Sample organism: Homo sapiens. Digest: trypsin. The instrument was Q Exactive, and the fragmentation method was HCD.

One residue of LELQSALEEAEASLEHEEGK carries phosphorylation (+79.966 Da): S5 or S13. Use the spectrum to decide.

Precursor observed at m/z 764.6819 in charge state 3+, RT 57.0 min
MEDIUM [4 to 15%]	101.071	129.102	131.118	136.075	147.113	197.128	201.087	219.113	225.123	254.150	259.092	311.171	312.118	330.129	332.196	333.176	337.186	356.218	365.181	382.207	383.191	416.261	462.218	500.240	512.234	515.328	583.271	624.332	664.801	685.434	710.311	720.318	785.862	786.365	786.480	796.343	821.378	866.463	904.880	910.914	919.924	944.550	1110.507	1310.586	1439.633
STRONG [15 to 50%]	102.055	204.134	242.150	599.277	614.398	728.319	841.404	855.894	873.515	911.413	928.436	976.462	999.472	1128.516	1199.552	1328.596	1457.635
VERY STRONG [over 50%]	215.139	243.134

So it is S5: LELQS[Phospho]ALEEAEASLEHEEGK. Checked against y8 at 928.436, y9 at 999.472 and y10 at 1128.516: S5 fits, no fit for S13.

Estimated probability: 99%
Identified fragments: y1 (147.113); y2 (204.134); y3 (333.176); y4 (462.218); y5 (599.277); y6 (728.319); y7 (841.404); y8 (928.436); y9 (999.472); y9++ (500.240); y10 (1128.516); y11 (1199.552); y12 (1328.596); y12++ (664.801); y13 (1457.635); y14++ (785.862); y15++ (821.378); y16++ (904.880); b2 (243.134); b3 (356.218); y1-H2O (129.102); y6-H2O (710.311); y8-NH3 (911.413); y10-H2O (1110.507); y12-H2O (1310.586); y13-H2O (1439.633); y13-H2O++ (720.318); y16-H3PO4++ (855.894); y17-H3PO4++ (919.924); y18-H3PO4++ (976.462); b2-H2O (225.123); b6-H3PO4 (624.332); b8-H3PO4 (866.463); a2 (215.139); internal-EA (201.087); internal-LQ (242.150); internal-EE (259.092); internal-EEA-H2O (312.118); internal-EEA (330.129); Q immonium (101.071); E immonium (102.055); y14++ M+1 (786.365)